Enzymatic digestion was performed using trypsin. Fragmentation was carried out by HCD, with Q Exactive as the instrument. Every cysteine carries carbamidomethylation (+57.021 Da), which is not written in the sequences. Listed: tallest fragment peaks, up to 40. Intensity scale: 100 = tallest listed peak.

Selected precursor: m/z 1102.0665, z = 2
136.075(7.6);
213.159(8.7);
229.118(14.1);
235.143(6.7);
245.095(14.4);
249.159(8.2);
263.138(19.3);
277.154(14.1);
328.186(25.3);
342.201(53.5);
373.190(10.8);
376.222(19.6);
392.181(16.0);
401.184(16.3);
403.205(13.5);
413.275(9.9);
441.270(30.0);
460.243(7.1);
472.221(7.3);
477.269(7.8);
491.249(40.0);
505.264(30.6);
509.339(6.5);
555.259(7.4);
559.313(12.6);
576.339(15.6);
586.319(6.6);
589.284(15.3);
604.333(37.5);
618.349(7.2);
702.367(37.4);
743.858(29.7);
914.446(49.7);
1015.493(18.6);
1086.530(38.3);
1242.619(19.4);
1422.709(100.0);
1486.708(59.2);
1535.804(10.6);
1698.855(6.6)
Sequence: LDIVYLPM[Oxidation]GVATPDIWGGNR (confident)
Chemical formula: C100H155N25O29S | Error: +1.9 ppm | Bond coverage: 12 of 19 | Precursor neutral mass: 2202.118 Da | Order taken from the database: L1-D2, P7-M8, G9-V10, P13-D14, G17-R20
Ions assigned: 1422.709 y14-CH4SO, 1486.708 y14, 342.201 b3, 914.446 y8, 491.249 internal DIVY, 1086.530 y10, 604.333 b5, 702.367 y6, 441.270 b4, 743.858 y14²⁺, 328.186 internal DIV, 376.222 internal IVY, 1242.619 y12, 263.138 internal VY, 1015.493 y9, 401.184 internal PM[Oxidation]GV, 576.339 a5, 589.284 y5, 245.095 internal PM[Oxidation], 229.118 b2, 277.154 internal YL, 403.205 y4, 413.275 a4, 213.159 internal IV, 249.159 internal YL-CO, 136.075 immonium Y, 472.221 internal DIWG, 235.143 internal VY-CO, 1698.855 y16-CH4SO, 586.319 b5-H2O